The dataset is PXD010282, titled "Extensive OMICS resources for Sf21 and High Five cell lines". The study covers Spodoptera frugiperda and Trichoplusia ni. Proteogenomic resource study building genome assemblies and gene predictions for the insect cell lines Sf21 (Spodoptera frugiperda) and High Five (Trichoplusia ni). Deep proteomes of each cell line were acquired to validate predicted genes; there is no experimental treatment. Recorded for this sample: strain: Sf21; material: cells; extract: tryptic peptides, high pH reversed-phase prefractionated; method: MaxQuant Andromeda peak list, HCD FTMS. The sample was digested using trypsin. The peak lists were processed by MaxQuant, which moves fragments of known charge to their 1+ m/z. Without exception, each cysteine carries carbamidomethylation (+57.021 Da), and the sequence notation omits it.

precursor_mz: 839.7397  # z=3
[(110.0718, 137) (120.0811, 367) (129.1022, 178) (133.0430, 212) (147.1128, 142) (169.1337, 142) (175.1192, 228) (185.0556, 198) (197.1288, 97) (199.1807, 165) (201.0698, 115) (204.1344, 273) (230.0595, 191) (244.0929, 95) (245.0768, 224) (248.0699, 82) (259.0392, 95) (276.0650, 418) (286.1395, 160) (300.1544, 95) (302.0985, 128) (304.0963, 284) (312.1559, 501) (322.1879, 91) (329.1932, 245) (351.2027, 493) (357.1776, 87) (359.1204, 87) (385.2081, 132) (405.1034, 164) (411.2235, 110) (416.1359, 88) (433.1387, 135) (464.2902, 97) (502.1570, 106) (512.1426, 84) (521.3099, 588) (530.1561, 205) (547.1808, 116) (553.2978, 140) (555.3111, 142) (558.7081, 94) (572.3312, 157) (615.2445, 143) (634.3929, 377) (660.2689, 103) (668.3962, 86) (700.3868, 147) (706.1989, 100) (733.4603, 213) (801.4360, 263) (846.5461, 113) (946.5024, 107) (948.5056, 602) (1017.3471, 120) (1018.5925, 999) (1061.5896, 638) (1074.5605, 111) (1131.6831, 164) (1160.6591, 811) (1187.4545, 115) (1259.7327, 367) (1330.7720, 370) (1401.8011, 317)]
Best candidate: CDEGDEPVDVAAVVLFTQHLFR
Conf.: 99%
Formula: C111H169N29O36S | Calculated monoisotopic mass: 2516.2006 Da | Precursor mass error: -1.3 ppm | Species: Spodoptera frugiperda
Ions assigned:
1160.6591: y9+
1061.5896: y8+
948.5056: y7+
312.1559: PVD internal
276.0650: b2+
1330.7720: y11+
1259.7327: y10+
120.0811: imm F
1401.8011: y12+
801.4360: y6+
175.1192: y1+
245.0768: DE internal
133.0430: a1+
405.1034: b3+
286.1395: DVA internal
572.3312: y4+
700.3868: y5+
169.1337: PV-CO internal
553.2978: PVDVAA internal
110.0718: imm H
385.2081: VDVA internal
302.0985: DEG internal
1017.3471: b9+
1187.4545: b11+
411.2235: PVDV internal
706.1989: b6+
197.1288: PV internal
322.1879: y2+
357.1776: DVAA internal
248.0699: a2+